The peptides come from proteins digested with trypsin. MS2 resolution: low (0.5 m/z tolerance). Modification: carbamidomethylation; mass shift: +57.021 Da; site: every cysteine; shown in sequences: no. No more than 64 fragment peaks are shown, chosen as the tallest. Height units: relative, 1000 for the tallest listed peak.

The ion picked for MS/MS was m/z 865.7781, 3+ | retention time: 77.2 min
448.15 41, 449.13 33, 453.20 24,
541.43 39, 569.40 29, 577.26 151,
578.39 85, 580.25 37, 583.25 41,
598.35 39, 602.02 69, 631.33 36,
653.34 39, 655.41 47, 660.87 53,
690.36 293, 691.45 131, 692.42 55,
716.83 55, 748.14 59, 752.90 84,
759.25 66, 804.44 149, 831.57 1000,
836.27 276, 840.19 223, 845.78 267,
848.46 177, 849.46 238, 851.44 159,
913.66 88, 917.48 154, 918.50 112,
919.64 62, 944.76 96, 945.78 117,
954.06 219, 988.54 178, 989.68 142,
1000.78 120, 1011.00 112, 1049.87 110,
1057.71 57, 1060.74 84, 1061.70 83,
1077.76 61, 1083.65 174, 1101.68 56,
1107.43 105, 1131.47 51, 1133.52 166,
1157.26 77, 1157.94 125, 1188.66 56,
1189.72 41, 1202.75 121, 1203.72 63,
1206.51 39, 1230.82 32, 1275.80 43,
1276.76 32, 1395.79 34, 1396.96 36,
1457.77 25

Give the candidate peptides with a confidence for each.
1) LAVKEGGPNPENNSSLANILELCR (99%)

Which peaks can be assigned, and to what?
y3	448.15
b5	541.43
y4	577.26
b6-H2O	580.25
b6	598.35
b7	655.41
b13^2+	660.87
y5	690.36
y5 iso1	691.45
b15^2+	748.14
b16^2+ or y22^3+	804.44
b17^2+	840.19
b9-H2O	848.46
b9-NH3	849.46
y16-H2O^2+	913.66
y7	917.48
y7 iso1	918.50
b19-H2O^2+	944.76
y8	988.54
y8 iso1	989.68
y9-H2O or y20-H2O^2+	1083.65
y9	1101.68
y10	1188.66
y10 iso1	1189.72
y11	1275.80
y11 iso1	1276.76

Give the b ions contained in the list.
b5, b6, b7, b13, b15 and b17.

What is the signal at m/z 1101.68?
m/z 1101.68 is identified as y9, representing the last 9 residues (LANILELCR), charge 1+.